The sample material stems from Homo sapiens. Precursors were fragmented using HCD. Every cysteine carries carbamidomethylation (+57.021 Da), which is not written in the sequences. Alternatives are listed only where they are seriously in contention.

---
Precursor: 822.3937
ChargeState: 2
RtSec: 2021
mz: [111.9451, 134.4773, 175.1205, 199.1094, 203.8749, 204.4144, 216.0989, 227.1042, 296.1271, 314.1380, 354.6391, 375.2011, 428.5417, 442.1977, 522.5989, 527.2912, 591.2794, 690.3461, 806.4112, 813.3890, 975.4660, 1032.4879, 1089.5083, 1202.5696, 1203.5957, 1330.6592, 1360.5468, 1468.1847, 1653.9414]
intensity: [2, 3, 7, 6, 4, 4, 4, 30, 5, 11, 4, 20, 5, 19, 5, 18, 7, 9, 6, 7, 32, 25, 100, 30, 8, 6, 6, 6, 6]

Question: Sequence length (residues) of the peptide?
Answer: It has 16 residues.

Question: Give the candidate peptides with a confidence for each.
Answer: PESQLGGPGMVTDAER
Estimated confidence: confident, 99%
Not ruled out: none

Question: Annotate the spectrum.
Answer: 175.12 (y1); 375.20 (y3); 591.28 (y5); 690.35 (y6); 975.47 (y9); 1032.49 (y10); 1089.51 (y11); 1330.66 (y13); 227.10 (b2); 314.14 (b3); 442.20 (b4); 296.13 (b3-H2O); 199.11 (a2); 813.39 (p-H2O++); 216.10 (int(SQ))

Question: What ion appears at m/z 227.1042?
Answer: The peak at m/z 227.1042 is assigned to b2, which represents the first 2 residues (PE), charge 1+.

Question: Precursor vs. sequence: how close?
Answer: The m/z should be 822.3883 in theory, so the error is +6.5 ppm.